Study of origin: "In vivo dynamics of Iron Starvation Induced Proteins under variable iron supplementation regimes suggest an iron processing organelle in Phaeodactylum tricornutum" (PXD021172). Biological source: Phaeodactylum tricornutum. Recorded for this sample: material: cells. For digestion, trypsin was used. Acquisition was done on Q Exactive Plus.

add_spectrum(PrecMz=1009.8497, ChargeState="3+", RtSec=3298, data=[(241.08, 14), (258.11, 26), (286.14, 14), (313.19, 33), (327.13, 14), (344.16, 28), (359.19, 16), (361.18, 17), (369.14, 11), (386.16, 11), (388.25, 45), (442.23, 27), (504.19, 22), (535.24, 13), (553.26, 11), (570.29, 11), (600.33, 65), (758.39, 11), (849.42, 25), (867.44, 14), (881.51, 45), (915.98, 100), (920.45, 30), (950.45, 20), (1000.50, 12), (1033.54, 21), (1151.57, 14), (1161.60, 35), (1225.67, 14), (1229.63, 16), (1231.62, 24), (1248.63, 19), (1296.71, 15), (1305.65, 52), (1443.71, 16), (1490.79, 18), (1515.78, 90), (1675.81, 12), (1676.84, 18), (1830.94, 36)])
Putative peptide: LAQEQGVDAVWPGWGHASEKPALPDGLAK (confidence 90%)
Mods: none | Error: +0.7 ppm | Explained intensity: 51% | Backbone bonds with an ion: 12 of 28 | From protein: Acetyl-coa carboxylase (ACC1, B7G7S4) | Species: Phaeodactylum tricornutum | Order taken from the database: L1-Q3, G6-V7, D8-W11, G13-W14, G15-H16, S18-K20, P21-L23, P24-D25, G26-K29
Identified fragments: 258.11 internal QE, 286.14 internal VDA, 313.19 b3, 386.16 internal QEQ, 388.25 y4, 442.23 b4, 553.26 b5-NH3, 570.29 b5, 600.33 y6, 867.44 y17++, 881.51 y9, 915.98 y18++, 1000.50 y19-NH3++, 1151.57 y22++, 1225.67 y12, 1229.63 y24++, 1296.71 y13, 1490.79 y15, 1830.94 y18